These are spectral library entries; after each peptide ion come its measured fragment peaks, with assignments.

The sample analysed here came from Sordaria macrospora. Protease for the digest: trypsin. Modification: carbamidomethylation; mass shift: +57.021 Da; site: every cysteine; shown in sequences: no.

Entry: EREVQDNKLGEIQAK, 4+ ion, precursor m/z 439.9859
129.10/999 y1-H2O
130.09/126 y1-NH3
136.08/214
147.11/214 y1
173.13/77
175.12/90
197.13/163
215.14/128
218.15/176 y2
225.63/213
226.12/126
234.63/290
240.13/108
246.16/80
268.14/174 b2-H2O
286.15/99 b2
328.20/120 y3-H2O
329.18/152 y3-NH3
346.21/105 y3
369.19/156
387.20/94 a3
397.18/351 b3-H2O
415.19/373 b3
459.30/125 y4
486.27/117 a4
496.25/208 b4-H2O
502.76/97
513.28/160 int REVQ
514.26/281 b4
531.29/136
627.33/114
645.36/555 y6
675.31/199
758.44/386 y7
808.38/117
998.40/161
1016.41/259
1075.56/142
1115.61/172 y10
1226.64/314 y11-NH3
Estimated confidence: firm, 99%

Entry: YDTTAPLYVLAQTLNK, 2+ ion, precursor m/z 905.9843
136.08/269 immonium Y
183.15/79 int PL-CO
185.09/147
211.14/92 int PL
217.08/69 int DT
251.10/51 a2
256.13/141
261.16/98 y2
279.10/279 b2
282.11/89
300.12/97
350.14/133
362.13/118 b3-H2O
371.16/255
374.20/114
380.15/133 b3
389.17/81 int DTTA
445.17/136
463.18/128 b4-H2O
473.28/138 int PLYV
475.29/93 y4
489.20/61
516.21/118
534.22/159 b5-H2O
552.23/81 b5
586.35/108
603.35/105 y5
657.39/86
674.38/250 y6
785.45/77
787.47/270 y7
869.49/50
886.53/285 y8
1049.60/257 y9
1242.71/110 y11-NH3
1259.74/921 y11
1260.74/999 y11 iso1
1261.72/58
1330.76/64 y12
1331.79/188
Estimated confidence: firm, 99%

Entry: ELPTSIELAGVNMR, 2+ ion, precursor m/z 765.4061
136.08/40
171.11/205 int PT-CO
175.12/92 y1
181.10/60 int PT-H2O
197.13/54
199.11/198 int PT
215.14/258 a2
243.13/95 b2
250.12/82
268.13/214 int PTS-H2O
286.14/125 int PTS
371.23/78
381.21/102
399.22/46 int LPTS
403.18/47 y3-NH3
420.20/121 y3
474.23/67
492.24/90
510.25/78 b5-H2O
519.27/41 y4
528.27/166 b5
576.29/497 y5
623.34/65 b6-H2O
641.35/81 b6
644.34/165 y12²⁺
647.33/536 y6
760.41/554 y7
797.43/65
798.44/128
871.45/52 y8-H2O
889.46/999 y8
897.50/63
1002.54/381 y9
1012.52/118
1089.57/661 y10
1112.60/71
1190.62/310 y11
1199.64/90
1200.61/127
1287.67/278 y12
Estimated confidence: firm, 99%

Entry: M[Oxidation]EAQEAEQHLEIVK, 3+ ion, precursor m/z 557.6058
129.10/941 y1-H2O
130.09/697 y1-NH3
147.11/999 y1
183.08/399
185.09/384
200.10/331 int AQ
211.07/190
213.09/240 b2-CH4SO
239.07/159
239.11/203
246.18/458 y2
249.09/601 a2
258.11/157 int QE
259.07/281 b2-H2O
277.09/508 b2
284.12/205 b3-CH4SO
329.15/186 int EAQ
348.12/384 b3
359.27/207 y3
488.31/317 y4
598.32/171 y10²⁺
601.39/477 y5
624.78/160
653.34/211 y11-H2O²⁺
653.84/604 y11-NH3²⁺
708.33/187
738.45/703 y6
767.38/172
837.38/156
849.47/155
866.52/250
876.52/314
948.41/165
995.56/325 y8
1036.47/163
1066.59/682 y9
1195.63/321 y10
1288.63/230
1394.72/290 y12
1606.82/469
Estimated confidence: firm, 99%

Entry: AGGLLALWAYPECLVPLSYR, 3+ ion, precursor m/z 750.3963
155.55/23
159.09/37 immonium W
175.12/31 y1
227.10/42 int PE
233.76/27
271.18/65 a4
296.12/37
299.17/40 b4
337.99/25
384.26/27 a5
387.13/45 int PEC
398.20/25
412.25/30 b5
425.21/42 y3
483.29/64 b6
538.29/37 y4
596.38/32 b7
635.24/23
635.35/999 y5
734.41/174 y6
799.73/32
830.01/40
847.49/35 y7
1008.54/101
1017.54/45
1233.62/128 y10
1429.34/32
Estimated confidence: firm, 99%